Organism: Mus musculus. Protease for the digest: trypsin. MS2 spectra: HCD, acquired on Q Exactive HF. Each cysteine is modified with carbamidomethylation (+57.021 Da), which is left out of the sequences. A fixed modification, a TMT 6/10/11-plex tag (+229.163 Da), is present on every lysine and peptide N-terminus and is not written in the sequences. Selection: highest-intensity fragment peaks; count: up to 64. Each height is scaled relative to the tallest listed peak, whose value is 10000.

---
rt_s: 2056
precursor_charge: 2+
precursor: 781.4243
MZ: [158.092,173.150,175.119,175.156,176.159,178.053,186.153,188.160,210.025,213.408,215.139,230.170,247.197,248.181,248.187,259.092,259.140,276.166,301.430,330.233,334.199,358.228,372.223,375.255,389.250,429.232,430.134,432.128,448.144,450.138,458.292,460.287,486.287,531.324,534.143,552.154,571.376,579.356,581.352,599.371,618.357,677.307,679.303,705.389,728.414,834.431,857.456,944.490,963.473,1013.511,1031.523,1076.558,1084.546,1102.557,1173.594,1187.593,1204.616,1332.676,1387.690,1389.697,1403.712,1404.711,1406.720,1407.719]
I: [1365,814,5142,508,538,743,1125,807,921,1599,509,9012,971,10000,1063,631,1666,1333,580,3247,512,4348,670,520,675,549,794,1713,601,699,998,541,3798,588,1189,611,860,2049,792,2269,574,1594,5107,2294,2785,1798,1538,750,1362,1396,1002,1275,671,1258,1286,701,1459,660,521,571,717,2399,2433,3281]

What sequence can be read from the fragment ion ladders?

Precursor record: m/z 781.4243 | charge 2+ | neutral mass 1560.834 Da.

Starting from water plus a proton (19.018), the y series reads from the C-terminus:
y1 175.119: +156.101 = R
y2 276.166: +101.047 = T
y3 389.250: +113.084 = L/I
y4 460.287: +71.037 = A
y5 531.324: +71.037 = A
y6 618.357: +87.033 = S
y7 705.389: +87.032 = S
y8 834.431: +129.042 = E
y9 963.473: +129.042 = E
y10 1076.558: +113.085 = L/I
y11 1204.616: +128.058 = Q
Spacing between the final y ion and MH+: 357.23 = Q with the terminal +229.16

With a proton (1.007) as the starting point, the b ladder from the N-terminus reads:
b1 358.228: +357.221 = Q with the terminal +229.16
b2 486.287: +128.059 = Q
b3 599.371: +113.084 = L/I
b4 728.414: +129.043 = E
b5 857.456: +129.042 = E
b6 944.490: +87.034 = S
b7 1031.523: +87.033 = S
b8 1102.557: +71.034 = A
b9 1173.594: +71.037 = A
Mass difference, last b ion to MH+ minus H2O: 370.24 = a gap, left open

Spectrum assigned to QQLEESSAALTR (calc. 1560.831 Da). These steps cannot tell L from I.

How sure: 99%
Identified fragments:
158.092 y1-NH3
175.119 y1
215.139 internal-LT
230.170 cleaved tag
259.092 internal-EE
259.140 y2-NH3
276.166 y2
330.233 a1
358.228 b1
372.223 y3-NH3
389.250 y3
458.292 a2
460.287 y4
486.287 b2
531.324 y5
571.376 a3
599.371 b3
618.357 y6
705.389 y7
728.414 b4
834.431 y8
857.456 b5
944.490 b6
963.473 y9
1013.511 b7-H2O
1031.523 b7
1076.558 y10
1084.546 b8-H2O
1102.557 b8
1173.594 b9
1187.593 y11-NH3
1204.616 y11